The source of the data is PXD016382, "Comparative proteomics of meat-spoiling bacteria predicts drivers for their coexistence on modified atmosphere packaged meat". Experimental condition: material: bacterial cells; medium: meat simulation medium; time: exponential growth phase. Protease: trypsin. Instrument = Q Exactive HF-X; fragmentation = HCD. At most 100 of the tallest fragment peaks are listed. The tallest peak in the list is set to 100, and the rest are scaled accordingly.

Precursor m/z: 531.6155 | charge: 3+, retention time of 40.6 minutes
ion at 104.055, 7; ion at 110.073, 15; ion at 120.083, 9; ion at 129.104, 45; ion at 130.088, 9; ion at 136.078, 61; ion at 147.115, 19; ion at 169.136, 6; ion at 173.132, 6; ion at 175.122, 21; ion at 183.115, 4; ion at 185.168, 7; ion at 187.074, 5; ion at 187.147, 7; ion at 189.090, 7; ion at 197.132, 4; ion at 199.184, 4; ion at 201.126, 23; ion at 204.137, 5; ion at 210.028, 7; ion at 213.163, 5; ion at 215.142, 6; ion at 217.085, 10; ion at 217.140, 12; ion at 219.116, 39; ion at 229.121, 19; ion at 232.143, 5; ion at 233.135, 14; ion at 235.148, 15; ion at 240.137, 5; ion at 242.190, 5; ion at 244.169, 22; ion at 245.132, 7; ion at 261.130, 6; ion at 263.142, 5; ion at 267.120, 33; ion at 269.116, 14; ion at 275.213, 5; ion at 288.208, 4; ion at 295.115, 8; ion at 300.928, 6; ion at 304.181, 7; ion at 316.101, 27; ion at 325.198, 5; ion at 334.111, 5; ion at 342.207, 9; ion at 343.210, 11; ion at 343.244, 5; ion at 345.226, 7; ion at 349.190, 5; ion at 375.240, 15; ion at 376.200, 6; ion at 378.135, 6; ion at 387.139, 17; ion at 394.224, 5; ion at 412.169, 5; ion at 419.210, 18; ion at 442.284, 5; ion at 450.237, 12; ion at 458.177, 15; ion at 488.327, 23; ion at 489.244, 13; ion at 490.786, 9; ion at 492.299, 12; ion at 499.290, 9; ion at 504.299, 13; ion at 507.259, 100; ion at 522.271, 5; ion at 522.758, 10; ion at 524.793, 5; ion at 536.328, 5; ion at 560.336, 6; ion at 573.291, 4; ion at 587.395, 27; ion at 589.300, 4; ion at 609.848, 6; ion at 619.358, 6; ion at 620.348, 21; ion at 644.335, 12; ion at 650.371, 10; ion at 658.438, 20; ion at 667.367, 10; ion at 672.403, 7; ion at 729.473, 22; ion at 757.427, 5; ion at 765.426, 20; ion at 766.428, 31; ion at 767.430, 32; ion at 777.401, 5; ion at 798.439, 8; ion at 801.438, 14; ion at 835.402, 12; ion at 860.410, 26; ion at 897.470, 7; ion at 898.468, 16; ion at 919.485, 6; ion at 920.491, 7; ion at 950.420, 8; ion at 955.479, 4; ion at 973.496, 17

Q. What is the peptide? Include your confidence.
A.
1. SELKDTADLIGTSSR - confident, 99%

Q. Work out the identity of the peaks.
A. 175.12 y1+ | 349.19 y3+ | 450.24 y4+ | 507.26 y5+ | 620.35 y6+ | 217.09 b2+ | 573.29 b5+ | 860.41 b8+ | 973.50 b9+ | 489.24 y5-H2O+ | 955.48 b9-H2O+ | 189.09 a2+

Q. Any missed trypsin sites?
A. Yes, 1; the enzyme did not cut after K4.

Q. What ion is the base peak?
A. m/z 507.259 is due to y5+, that is, the last 5 residues (GTSSR), charge 1+.

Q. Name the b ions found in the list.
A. b2, b5, b8 and b9.

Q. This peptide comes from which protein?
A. Crp/Fnr family transcriptional regulator (CNY62_03415, A0A1D2L2V5, Brochothrix thermosphacta), residues 186 to 200; the same sequence is also encoded elsewhere (other genes: 1).